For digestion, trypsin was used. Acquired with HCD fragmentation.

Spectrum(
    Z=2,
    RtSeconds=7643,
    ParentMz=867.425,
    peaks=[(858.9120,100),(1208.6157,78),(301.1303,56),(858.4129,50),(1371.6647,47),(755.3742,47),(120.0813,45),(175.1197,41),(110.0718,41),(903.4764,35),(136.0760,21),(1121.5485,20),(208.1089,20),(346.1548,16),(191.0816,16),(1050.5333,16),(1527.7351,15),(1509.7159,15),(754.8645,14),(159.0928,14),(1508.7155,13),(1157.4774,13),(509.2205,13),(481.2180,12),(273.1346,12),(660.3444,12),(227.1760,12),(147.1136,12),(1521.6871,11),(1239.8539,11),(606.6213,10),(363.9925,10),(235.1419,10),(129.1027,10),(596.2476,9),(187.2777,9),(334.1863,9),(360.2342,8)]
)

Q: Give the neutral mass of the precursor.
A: The value is 1732.835 Da, the product of (m/z − 1.00728) and 2.

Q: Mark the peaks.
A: 175.1197 [y1 +R]; 660.3444 [y5]; 903.4764 [y8 +GSV]; 1050.5333 [y9 +F]; 1208.6157 [y11 +SA]; 1371.6647 [y12 +Y]; 1508.7155 [y13 +H]; 754.8645 [y13²⁺]; 208.1089 [b2-H2O]; 346.1548 [b3-NH3]; 509.2205 [b4-NH3]; 596.2476 [b5-NH3]; 858.4129 [parent-H2O²⁺]; 858.9120 [parent-NH3²⁺]; 273.1346 [internal HY-CO]; 301.1303 [internal HY]; 110.0718 [Imm-H]; 120.0813 [Imm-F]; 136.0760 [Imm-Y]; 159.0928 [Imm-W]; 1509.7159 [y13 iso1]

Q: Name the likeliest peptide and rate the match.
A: QPHYSAFGSVGEWLR
Match probability: 0.99

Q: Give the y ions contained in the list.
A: y1, y5, y8, y9, y11, y12 and y13.

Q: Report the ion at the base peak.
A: The peak at m/z 858.9120 comes from parent-NH3²⁺, that is, the whole peptide after loss of ammonia.